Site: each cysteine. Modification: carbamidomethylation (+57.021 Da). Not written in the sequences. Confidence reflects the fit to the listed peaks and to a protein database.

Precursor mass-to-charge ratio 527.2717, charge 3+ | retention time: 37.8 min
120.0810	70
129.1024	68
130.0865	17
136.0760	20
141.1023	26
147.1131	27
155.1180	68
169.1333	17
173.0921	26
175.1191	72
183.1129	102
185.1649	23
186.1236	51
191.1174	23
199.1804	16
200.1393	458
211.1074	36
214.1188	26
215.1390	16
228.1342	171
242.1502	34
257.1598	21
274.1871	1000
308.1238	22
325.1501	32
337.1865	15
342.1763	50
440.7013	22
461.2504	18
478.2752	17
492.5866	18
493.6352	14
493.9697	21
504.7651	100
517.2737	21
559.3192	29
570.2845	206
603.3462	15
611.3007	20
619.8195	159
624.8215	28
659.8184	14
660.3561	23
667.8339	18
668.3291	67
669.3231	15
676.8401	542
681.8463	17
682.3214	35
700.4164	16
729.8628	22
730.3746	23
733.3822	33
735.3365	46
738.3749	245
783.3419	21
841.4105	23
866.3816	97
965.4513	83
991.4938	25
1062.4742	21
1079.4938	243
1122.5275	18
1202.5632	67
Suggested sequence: NLNVMSFTRGADVR (99%)
Modifications: none; Formula: C66H110N22O21S; Matched intensity: 66%; Cleavages seen: 10 of 13; Precursor neutral mass: 1578.793 Da; Order taken from the database: F7-T8, G10-D12
Peak annotations: 175.1191 y1+, 274.1871 y2+, 517.2737 y5+, 337.1865 y6++, 461.2504 y8++, 504.7651 y9++, 570.2845 y10++, 619.8195 y11++, 676.8401 y12++, 733.3822 y13++, 228.1342 b2+, 342.1763 b3+, 257.1598 y2-NH3+, 991.4938 y9-NH3+, 1122.5275 y10-NH3+, 611.3007 y11-NH3++, 667.8339 y12-H2O++, 668.3291 y12-NH3++, 211.1074 b2-NH3+, 325.1501 b3-NH3+, 200.1393 a2+, 186.1236 internal-NV-CO, 214.1188 internal-NV, 120.0810 Imm-F

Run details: Conditions of this sample: run type: standard. Acquired with HCD fragmentation. Origin: chemical peptide synthesis.